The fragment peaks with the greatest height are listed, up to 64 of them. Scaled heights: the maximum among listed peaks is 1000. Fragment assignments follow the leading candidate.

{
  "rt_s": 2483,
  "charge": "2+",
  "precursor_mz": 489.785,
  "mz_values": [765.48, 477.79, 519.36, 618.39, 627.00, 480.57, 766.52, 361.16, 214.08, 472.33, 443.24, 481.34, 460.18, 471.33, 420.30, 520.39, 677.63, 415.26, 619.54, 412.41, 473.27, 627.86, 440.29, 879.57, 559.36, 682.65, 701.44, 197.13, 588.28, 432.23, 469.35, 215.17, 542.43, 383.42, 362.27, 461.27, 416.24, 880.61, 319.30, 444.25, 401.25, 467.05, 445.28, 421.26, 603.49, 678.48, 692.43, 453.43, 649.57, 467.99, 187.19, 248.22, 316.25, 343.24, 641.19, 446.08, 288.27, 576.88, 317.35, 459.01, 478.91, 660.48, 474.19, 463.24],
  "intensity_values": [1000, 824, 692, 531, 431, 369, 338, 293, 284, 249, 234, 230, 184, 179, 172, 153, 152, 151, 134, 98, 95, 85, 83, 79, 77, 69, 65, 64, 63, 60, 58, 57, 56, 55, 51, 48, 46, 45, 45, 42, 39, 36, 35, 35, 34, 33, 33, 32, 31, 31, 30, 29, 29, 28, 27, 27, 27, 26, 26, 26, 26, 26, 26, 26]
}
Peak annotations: 197.13 (b2-NH3); 214.08 (b2); 248.22 (y2); 319.30 (y3); 343.24 (b3-H2O); 361.16 (b3); 362.27 (b3 M+1); 420.30 (y4); 421.26 (y4 M+1); 440.29 (y8 2+); 443.24 (b4-NH3); 444.25 (b4-NH3 M+1); 460.18 (b4); 461.27 (b4 M+1); 480.57 (parent-H2O 2+); 519.36 (y5); 520.39 (y5 M+1); 559.36 (b5); 618.39 (y6); 619.54 (y6 M+1); 660.48 (b6); 765.48 (y7); 766.52 (y7 M+1); 879.57 (y8); 880.61 (y8 M+1)
Sequence: VNFVVTATK (confidence 99%)
PTMs: none; Formula: C45H75N11O13; Calculated monoisotopic mass: 977.5546 Da; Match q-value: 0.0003; Protein: Alanine--tRNA ligase (alaS, Q18BE7); Protein's organism: Clostridioides difficile; Order taken from the database: T8-K9

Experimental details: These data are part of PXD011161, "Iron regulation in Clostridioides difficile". The sample material stems from Clostridioides difficile 050-P50-2011. Digestion was done with trypsin. MS instrument: LTQ Orbitrap Elite | fragmentation: CID. The fragment scans are low resolution (about ±0.5 m/z).